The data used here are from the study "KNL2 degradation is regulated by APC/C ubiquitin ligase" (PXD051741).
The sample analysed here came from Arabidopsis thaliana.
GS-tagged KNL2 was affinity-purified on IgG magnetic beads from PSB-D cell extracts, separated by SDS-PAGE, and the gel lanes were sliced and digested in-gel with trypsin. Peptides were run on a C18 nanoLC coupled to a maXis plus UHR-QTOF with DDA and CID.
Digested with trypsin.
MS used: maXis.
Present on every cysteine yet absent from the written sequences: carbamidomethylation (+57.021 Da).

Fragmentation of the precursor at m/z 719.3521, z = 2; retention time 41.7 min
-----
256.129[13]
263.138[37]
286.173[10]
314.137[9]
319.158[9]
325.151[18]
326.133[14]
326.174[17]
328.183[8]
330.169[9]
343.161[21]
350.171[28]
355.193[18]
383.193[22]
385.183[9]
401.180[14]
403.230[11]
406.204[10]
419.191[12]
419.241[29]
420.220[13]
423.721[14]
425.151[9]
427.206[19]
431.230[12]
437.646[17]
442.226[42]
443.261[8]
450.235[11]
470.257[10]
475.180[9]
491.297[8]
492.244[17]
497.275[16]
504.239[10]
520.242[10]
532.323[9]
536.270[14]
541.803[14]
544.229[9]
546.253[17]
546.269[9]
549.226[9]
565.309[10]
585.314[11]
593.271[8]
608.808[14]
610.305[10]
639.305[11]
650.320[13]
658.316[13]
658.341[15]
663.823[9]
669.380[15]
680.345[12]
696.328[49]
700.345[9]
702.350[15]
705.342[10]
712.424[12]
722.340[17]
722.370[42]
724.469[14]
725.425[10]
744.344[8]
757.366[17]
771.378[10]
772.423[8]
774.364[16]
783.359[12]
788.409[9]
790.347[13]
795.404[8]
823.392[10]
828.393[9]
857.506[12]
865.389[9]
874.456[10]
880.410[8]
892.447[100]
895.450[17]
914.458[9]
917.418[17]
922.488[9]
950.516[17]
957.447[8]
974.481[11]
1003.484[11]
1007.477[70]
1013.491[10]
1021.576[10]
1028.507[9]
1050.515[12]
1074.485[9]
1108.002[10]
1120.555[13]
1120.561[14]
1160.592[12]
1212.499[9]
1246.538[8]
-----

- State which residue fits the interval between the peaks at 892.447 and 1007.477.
  Gap 115.030: aspartate (D), residue mass 115.027.

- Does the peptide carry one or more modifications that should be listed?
  None to report.

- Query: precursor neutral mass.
  The m/z less the proton mass (1.00728), all multiplied by 2, is 1436.690 Da.

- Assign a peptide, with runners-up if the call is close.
  YGPIDPVGFGSNSK
Chance of being right: 0.99
Competing matches: none close

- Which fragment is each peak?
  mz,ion
492.244,y5
639.305,y6
696.328,y7
795.404,y8
892.447,y9
1007.477,y10
504.239,y10++
1120.561,y11
431.230,b4
546.253,b5
1003.484,b10
403.230,a4
383.193,internal GPID

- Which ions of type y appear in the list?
  y5, y6, y7, y8, y9, y10 and y11.

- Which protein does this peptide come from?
  non-specific serine/threonine protein kinase (Q8RY37), residues 725 to 738; the same sequence is also encoded elsewhere (other genes: 2).

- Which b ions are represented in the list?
  b4, b5 and b10.